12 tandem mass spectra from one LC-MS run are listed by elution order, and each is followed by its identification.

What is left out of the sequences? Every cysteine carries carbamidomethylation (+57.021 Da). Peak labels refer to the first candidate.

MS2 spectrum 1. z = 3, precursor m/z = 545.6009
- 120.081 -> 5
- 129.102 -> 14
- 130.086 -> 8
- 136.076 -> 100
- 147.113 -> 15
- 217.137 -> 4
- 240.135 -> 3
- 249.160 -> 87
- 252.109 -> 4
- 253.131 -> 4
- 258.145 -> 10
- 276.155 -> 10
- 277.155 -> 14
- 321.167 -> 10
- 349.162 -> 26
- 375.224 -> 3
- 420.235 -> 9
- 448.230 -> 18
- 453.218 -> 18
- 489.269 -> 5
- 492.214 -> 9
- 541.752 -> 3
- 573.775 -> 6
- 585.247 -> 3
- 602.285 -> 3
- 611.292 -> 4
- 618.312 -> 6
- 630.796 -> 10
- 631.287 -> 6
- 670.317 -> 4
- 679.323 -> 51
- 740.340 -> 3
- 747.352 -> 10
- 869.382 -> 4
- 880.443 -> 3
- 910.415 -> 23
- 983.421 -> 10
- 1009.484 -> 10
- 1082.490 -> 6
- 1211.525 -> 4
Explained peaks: [(147.113, "y1"), (276.155, "y2"), (375.224, "y3"), (489.269, "y4"), (618.312, "y5"), (747.352, "y6"), (910.415, "y7"), (1009.484, "y8"), (573.775, "y9++"), (602.285, "y10++"), (630.796, "y11++"), (679.323, "y12++"), (453.218, "y12+++"), (277.155, "b2"), (129.102, "y1-H2O"), (130.086, "y1-NH3"), (258.145, "y2-H2O"), (670.317, "y12-H2O++"), (249.160, "a2"), (252.109, "GGH internal"), (349.162, "PGGH internal"), (448.230, "PGGHV internal"), (611.292, "PGGHVY internal"), (136.076, "Imm-Y")]
Possible sequences:
#1 YLPGGHVYEENVEK as its M+1 isotope (prob. 0.99)
Monoisotopic mass: 1632.7784 Da
Bonds covered: 12 of 13
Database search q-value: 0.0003
From protein: Uncharacterized protein (GL50803_0010167, A8B3P4)

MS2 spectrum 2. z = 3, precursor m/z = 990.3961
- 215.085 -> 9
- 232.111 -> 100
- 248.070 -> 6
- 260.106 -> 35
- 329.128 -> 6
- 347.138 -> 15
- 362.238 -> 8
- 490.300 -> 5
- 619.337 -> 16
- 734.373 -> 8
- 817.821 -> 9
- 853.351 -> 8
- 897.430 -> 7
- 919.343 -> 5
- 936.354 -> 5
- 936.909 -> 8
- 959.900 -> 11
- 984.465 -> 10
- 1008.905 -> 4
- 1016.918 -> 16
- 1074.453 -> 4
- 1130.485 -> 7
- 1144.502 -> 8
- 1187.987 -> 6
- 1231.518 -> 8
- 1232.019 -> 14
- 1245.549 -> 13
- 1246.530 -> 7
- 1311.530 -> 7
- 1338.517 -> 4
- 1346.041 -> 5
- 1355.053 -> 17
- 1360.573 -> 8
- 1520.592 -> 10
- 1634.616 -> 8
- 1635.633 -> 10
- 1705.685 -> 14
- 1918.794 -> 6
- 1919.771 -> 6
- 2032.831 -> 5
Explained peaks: [(362.238, "y3"), (490.300, "y4"), (619.337, "y5"), (734.373, "y6"), (897.430, "y7"), (984.465, "y8"), (1144.502, "y9"), (1245.549, "y10"), (1360.573, "y11"), (1520.592, "y12"), (1634.616, "y13"), (817.821, "y13++"), (1705.685, "y14"), (853.351, "y14++"), (1918.794, "y17"), (959.900, "y17++"), (2032.831, "y18"), (1016.918, "y18++"), (1130.485, "y20++"), (1187.987, "y21++"), (1231.518, "y22++"), (1311.530, "y23++"), (1355.053, "y24++"), (260.106, "b2"), (347.138, "b3"), (936.354, "b8"), (1346.041, "y24-H2O++"), (329.128, "b3-H2O"), (919.343, "b8-NH3"), (232.111, "a2"), (248.070, "SC internal"), (1232.019, "y22++ isotope"), (1635.633, "y13 isotope")]
Possible sequences:
#1 CVSCSDNLNGGVANCDTCSYDEQSKK as its M+1 isotope (prob. 0.99)
Monoisotopic mass: 2967.1739 Da
Bonds covered: 19 of 25
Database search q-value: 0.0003

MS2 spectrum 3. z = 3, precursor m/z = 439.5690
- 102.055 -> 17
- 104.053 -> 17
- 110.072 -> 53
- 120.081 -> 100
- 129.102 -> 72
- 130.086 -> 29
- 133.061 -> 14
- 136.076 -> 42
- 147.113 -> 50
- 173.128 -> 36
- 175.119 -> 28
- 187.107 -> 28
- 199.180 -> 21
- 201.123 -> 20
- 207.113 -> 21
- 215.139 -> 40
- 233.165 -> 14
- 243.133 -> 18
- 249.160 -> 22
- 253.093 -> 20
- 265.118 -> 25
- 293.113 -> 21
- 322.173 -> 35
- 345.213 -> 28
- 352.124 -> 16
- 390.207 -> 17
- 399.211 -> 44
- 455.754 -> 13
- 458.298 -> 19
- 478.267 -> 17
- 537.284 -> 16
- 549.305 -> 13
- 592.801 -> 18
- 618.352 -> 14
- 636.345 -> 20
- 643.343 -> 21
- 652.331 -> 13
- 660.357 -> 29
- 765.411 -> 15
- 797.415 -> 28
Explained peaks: [(147.113, "y1"), (345.213, "y3"), (458.298, "y4"), (660.357, "y6"), (797.415, "y7"), (399.211, "y7++"), (455.754, "y8++"), (537.284, "y9++"), (243.133, "b2"), (129.102, "y1-H2O"), (130.086, "y1-NH3"), (390.207, "y7-H2O++"), (592.801, "y10-H2O++"), (215.139, "a2"), (265.118, "EY-CO internal"), (293.113, "EY internal"), (102.055, "Imm-E"), (110.072, "Imm-H"), (136.076, "Imm-Y")]
Possible sequences:
#1 IEYIHSDLPTK as its M+1 isotope (prob. 0.99)
Monoisotopic mass: 1314.6820 Da
Bonds covered: 7 of 10
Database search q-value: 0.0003
From protein: Uncharacterized protein (GL50803_0016353, A8B686)

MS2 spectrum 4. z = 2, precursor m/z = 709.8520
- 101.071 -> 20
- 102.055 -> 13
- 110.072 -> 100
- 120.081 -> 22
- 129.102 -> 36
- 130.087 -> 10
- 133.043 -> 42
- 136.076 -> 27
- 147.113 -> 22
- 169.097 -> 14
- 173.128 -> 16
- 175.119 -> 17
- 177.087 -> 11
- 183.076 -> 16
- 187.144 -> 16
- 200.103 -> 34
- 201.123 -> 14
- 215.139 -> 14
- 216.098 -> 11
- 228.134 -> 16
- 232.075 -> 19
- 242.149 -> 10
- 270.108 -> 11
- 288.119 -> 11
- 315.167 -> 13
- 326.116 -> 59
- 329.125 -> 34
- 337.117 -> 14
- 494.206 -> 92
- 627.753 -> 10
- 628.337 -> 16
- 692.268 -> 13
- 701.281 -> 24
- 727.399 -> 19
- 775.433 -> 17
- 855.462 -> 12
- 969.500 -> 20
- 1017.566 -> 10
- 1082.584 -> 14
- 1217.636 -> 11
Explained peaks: [(177.087, "y2"), (337.117, "y3"), (628.337, "b5"), (727.399, "b6"), (855.462, "b7"), (969.500, "b8"), (1082.584, "b9"), (101.071, "Imm-Q"), (102.055, "Imm-E"), (133.043, "Imm-C(cam)")]
Possible sequences:
#1 KQEEIVQNLCAS (prob. 0.90)
Monoisotopic mass: 1417.6871 Da
Bonds covered: 6 of 11
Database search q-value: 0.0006
From protein: Uncharacterized protein (GL50803_0010167, A8B3P4)

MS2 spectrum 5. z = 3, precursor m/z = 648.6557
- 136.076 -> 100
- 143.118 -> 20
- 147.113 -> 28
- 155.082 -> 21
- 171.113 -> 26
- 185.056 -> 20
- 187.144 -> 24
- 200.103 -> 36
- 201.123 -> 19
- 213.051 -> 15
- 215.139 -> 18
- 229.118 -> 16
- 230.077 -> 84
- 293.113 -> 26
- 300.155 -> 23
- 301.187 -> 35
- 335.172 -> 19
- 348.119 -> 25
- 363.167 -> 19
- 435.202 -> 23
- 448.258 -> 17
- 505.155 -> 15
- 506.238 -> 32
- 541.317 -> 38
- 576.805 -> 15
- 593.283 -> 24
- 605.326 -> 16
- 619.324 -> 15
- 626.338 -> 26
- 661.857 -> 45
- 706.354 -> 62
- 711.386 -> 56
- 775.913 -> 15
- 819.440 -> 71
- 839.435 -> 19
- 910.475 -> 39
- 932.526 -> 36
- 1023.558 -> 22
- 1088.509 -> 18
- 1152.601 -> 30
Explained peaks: [(147.113, "y1"), (839.435, "y7"), (910.475, "y8"), (1023.558, "y9"), (1152.601, "y10"), (576.805, "y10++"), (626.338, "y11++"), (661.857, "y12++"), (775.913, "y14++"), (230.077, "b2"), (213.051, "b2-NH3"), (505.155, "b4-NH3"), (143.118, "VA-CO internal"), (171.113, "VA internal"), (200.103, "AQ internal"), (201.123, "EV-CO internal"), (229.118, "EV internal"), (293.113, "YE internal"), (300.155, "EVA internal"), (136.076, "Imm-Y")]
Possible sequences:
#1 DNYEVAVELAQHEQGLK as its M+1 isotope (prob. 0.99)
Monoisotopic mass: 1941.9432 Da
Bonds covered: 9 of 16
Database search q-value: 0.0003
From protein: Ankyrin repeat protein 1 (GL50803_0017097, A0A644F3V6)

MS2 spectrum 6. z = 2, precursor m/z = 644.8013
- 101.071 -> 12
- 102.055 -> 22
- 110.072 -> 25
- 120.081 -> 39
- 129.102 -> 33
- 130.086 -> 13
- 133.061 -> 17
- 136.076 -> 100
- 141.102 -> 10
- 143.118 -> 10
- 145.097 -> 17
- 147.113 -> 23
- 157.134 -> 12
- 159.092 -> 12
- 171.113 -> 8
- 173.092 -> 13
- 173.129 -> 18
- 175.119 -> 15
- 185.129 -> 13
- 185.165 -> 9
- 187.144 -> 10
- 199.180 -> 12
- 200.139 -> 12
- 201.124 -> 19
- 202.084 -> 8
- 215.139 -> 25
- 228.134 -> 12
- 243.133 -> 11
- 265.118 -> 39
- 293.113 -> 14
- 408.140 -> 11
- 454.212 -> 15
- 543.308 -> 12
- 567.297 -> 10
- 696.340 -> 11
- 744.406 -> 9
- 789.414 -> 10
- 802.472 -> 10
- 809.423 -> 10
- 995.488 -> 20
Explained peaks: [(147.113, "y1"), (454.212, "y3"), (567.297, "y4"), (696.340, "y5"), (809.423, "y6"), (995.488, "y8"), (293.113, "b2"), (408.140, "b3"), (129.102, "y1-H2O"), (130.086, "y1-NH3"), (265.118, "a2"), (157.134, "AL-CO internal"), (185.129, "AL internal"), (215.139, "LE-CO internal"), (243.133, "LE internal"), (102.055, "Imm-E"), (120.081, "Imm-F"), (136.076, "Imm-Y")]
Possible sequences:
#1 YEDALEICFK as its M+1 isotope (prob. 0.99)
Monoisotopic mass: 1286.5853 Da
Bonds covered: 7 of 9
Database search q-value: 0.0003
From protein: Acetyl-CoA synthetase (GL50803_0013608, A0A644F3U0)

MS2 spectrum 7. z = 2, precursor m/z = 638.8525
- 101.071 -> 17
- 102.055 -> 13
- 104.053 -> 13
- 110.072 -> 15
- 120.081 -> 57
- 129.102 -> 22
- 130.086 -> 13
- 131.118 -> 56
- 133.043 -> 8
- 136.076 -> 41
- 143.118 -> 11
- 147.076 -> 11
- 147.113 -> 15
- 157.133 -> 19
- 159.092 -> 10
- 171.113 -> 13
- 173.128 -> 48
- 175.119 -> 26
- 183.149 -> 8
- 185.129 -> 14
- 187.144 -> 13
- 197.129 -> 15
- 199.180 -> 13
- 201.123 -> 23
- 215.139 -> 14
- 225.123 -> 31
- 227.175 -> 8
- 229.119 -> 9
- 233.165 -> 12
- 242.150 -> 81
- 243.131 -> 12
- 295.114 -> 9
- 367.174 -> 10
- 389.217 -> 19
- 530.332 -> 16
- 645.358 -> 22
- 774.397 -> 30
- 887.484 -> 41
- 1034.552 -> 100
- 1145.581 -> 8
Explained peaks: [(175.119, "y1"), (530.332, "y4"), (645.358, "y5"), (774.397, "y6"), (887.484, "y7"), (1034.552, "y8"), (242.150, "b2"), (389.217, "b3"), (1145.581, "y9-NH3"), (225.123, "b2-NH3"), (199.180, "IL-CO internal"), (227.175, "IL internal"), (101.071, "Imm-Q"), (102.055, "Imm-E"), (120.081, "Imm-F")]
Possible sequences:
#1 LQFLEDEILR as its M+1 isotope (prob. 0.99)
Monoisotopic mass: 1274.6871 Da
Bonds covered: 6 of 9
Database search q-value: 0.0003
From protein: Dynein heavy chain (GL50803_0094440, A0A644F4K5)

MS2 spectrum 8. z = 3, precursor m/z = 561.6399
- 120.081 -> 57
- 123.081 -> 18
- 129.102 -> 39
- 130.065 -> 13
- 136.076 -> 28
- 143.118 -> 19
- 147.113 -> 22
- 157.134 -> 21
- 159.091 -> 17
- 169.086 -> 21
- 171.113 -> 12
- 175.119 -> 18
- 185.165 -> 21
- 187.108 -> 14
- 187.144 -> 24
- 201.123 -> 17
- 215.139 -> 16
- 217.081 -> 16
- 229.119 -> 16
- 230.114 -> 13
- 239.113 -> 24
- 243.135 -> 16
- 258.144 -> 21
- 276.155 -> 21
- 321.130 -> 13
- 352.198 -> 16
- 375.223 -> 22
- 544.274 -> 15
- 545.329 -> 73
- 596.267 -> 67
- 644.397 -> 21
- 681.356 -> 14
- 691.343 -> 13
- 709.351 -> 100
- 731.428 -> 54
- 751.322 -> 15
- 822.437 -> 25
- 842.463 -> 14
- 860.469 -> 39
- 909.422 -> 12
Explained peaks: [(147.113, "y1"), (276.155, "y2"), (375.223, "y3"), (545.329, "y5"), (644.397, "y6"), (731.428, "y7"), (860.469, "y8"), (239.113, "b2"), (352.198, "b3"), (596.267, "b5"), (709.351, "b6"), (822.437, "b7"), (129.102, "y1-H2O"), (258.144, "y2-H2O"), (842.463, "y8-H2O"), (691.343, "b6-H2O"), (681.356, "a6"), (143.118, "GL-CO internal"), (171.113, "GL internal"), (187.108, "SV internal"), (201.123, "ID-CO internal"), (215.139, "EL-CO internal"), (217.081, "ES internal"), (229.119, "ID internal"), (243.135, "EL internal")]
Possible sequences:
#1 THIDELLESVGLVEK as its M+1 isotope (prob. 0.99)
Monoisotopic mass: 1680.8934 Da
Bonds covered: 11 of 14
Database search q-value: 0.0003
From protein: ABC transporter family protein (GL50803_0016575, A8BQT7)

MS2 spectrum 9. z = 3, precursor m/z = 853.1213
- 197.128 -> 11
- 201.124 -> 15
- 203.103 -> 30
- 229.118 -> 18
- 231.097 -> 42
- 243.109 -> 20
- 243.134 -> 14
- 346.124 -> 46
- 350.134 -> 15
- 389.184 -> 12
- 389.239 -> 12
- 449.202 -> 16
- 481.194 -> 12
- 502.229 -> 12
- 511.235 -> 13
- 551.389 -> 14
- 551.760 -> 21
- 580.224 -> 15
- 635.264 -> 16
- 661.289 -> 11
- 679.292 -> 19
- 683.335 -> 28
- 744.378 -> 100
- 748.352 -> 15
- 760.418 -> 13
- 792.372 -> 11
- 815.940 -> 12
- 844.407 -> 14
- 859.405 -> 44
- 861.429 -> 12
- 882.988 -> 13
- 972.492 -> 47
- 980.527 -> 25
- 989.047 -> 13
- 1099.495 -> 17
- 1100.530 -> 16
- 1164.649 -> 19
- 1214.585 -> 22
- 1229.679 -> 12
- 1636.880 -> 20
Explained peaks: [(389.239, "y3"), (744.378, "y6"), (859.405, "y7"), (972.492, "y8"), (1214.585, "y10"), (1636.880, "y14"), (882.988, "y15++"), (231.097, "b2"), (346.124, "b3"), (580.224, "b5"), (679.292, "b6"), (792.372, "b7"), (1229.679, "b11"), (661.289, "b6-H2O"), (203.103, "a2"), (197.128, "PV internal"), (201.124, "LD-CO internal"), (229.118, "LD internal"), (243.109, "NQ internal"), (243.134, "EL internal"), (350.134, "DYA internal"), (449.202, "DYAV internal")]
Possible sequences:
#1 TEDYAVIKPVLLNQLDPEELEK as its M+1 isotope (prob. 0.99)
Monoisotopic mass: 2555.3371 Da
Bonds covered: 12 of 21
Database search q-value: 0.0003
From protein: Nucleolar protein, Nop52 (GL50803_0016658, A8BQ33)

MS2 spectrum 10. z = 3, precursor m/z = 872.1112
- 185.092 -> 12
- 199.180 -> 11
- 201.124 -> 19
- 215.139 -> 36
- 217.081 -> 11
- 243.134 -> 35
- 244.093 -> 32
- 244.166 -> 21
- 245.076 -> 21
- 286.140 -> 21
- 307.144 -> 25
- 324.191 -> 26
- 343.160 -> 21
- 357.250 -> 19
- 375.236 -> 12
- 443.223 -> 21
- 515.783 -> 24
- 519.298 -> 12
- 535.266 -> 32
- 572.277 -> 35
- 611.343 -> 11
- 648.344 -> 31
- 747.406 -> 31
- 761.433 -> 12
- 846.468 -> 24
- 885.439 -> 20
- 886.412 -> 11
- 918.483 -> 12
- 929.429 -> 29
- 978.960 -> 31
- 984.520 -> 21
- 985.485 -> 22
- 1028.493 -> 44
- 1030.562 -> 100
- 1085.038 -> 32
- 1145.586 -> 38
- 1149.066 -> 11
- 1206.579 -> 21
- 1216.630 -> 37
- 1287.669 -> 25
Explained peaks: [(307.144, "y2"), (519.298, "y4"), (648.344, "y5"), (747.406, "y6"), (846.468, "y7"), (1030.562, "y9"), (515.783, "y9++"), (1145.586, "y10"), (1216.630, "y11"), (1287.669, "y12"), (243.134, "b2"), (885.439, "b8"), (984.520, "b9"), (324.191, "b3-H2O"), (215.139, "a2"), (185.092, "PS internal"), (244.093, "DQ internal"), (286.140, "VAD internal"), (343.160, "VDQ internal"), (572.277, "PM(+15.99)LVD internal"), (611.343, "PSVVEV internal")]
Possible sequences:
#1 EIVADPM(+15.99)LVDQVAADPSVVEVICK as its M+1 isotope (prob. 0.99)
Monoisotopic mass: 2612.3077 Da
Bonds covered: 12 of 23
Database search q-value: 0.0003
From protein: Ankyrin repeat protein 1 (GL50803_007268, A8B3N5)

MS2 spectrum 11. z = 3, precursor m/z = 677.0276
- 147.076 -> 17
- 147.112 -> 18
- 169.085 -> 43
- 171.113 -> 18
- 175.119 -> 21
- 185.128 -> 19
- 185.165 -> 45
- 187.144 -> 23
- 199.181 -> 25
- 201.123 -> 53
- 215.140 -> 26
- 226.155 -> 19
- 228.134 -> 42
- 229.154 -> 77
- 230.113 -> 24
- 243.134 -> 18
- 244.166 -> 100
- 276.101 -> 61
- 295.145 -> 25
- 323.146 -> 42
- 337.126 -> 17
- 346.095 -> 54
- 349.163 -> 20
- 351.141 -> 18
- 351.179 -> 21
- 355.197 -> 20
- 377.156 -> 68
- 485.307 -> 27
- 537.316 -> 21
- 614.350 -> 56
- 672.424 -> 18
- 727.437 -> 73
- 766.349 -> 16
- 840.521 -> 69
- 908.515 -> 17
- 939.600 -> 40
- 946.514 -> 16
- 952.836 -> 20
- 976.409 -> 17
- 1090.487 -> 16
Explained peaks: [(147.112, "y1"), (244.166, "y2"), (485.307, "y4"), (614.350, "y5"), (727.437, "y6"), (840.521, "y7"), (939.600, "y8"), (228.134, "b2"), (976.409, "b10"), (226.155, "y2-H2O"), (355.197, "y3-NH3")]
Possible sequences:
#1 LNEASDGMTGLVLLELQPK as its M+1 isotope (prob. 0.99)
Monoisotopic mass: 2027.0609 Da
Bonds covered: 9 of 18
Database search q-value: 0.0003
From protein: Uncharacterized protein (GL50803_0010901, D3KGJ1)

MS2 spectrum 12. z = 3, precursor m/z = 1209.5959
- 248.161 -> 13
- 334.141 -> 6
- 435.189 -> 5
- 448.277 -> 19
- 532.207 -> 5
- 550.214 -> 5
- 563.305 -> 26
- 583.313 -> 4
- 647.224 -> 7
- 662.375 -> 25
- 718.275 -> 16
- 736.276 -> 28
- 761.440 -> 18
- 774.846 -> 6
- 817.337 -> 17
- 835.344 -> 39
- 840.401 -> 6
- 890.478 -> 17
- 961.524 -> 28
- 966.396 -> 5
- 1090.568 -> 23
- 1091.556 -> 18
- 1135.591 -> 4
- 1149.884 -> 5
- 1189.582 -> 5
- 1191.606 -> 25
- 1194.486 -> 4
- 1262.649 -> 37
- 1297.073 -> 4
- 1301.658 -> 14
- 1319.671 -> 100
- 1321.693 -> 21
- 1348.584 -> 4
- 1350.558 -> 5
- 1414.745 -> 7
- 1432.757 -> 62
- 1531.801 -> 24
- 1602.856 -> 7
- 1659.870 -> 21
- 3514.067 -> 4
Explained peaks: [(248.161, "y2"), (448.277, "y4"), (563.305, "y5"), (662.375, "y6"), (761.440, "y7"), (890.478, "y8"), (961.524, "y9"), (1090.568, "y10"), (1191.606, "y11"), (1262.649, "y12"), (1319.671, "y13"), (1432.757, "y14"), (1531.801, "y15"), (1602.856, "y16"), (1659.870, "y17"), (334.141, "b3"), (435.189, "b4"), (550.214, "b5"), (736.276, "b7"), (835.344, "b8"), (966.396, "b9"), (1194.486, "b11"), (1301.658, "y13-H2O"), (1414.745, "y14-H2O"), (1321.693, "y27-H2O++"), (532.207, "b5-H2O"), (647.224, "b6-H2O"), (718.275, "b7-H2O"), (817.337, "b8-H2O"), (1348.584, "b13-H2O")]
Possible sequences:
#1 DAFTDDAVMDLTASLIESAGAVIGATEAEVVDSITK as its M+1 isotope (prob. 0.99)
Monoisotopic mass: 3624.7604 Da
Bonds covered: 22 of 35
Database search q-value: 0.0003
From protein: Uncharacterized protein (GL50803_0011380, A8BGZ9)

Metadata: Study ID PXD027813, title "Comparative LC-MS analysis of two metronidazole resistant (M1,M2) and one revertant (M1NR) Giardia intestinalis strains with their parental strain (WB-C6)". Organism of origin: Giardia lamblia ATCC 50803. Proteomic comparison of two UV-mutagenesis-derived, in vitro selected metronidazole-resistant Giardia intestinalis lines (M1, M2) and a spontaneous sensitive revertant (M1NR) with their parental line WB-C6, to find changes underlying metronidazole resistance. Four replicates per line were grown without metronidazole; M1 was also grown with 20 µM metronidazole. Sample conditions: material: trophozoite cells; medium: TYI-S-33; strain: WB-C6; genotype: parental, metronidazole sensitive. The protein sample was treated with trypsin for digestion. The spectra come from Q Exactive Plus, and fragmentation was by HCD.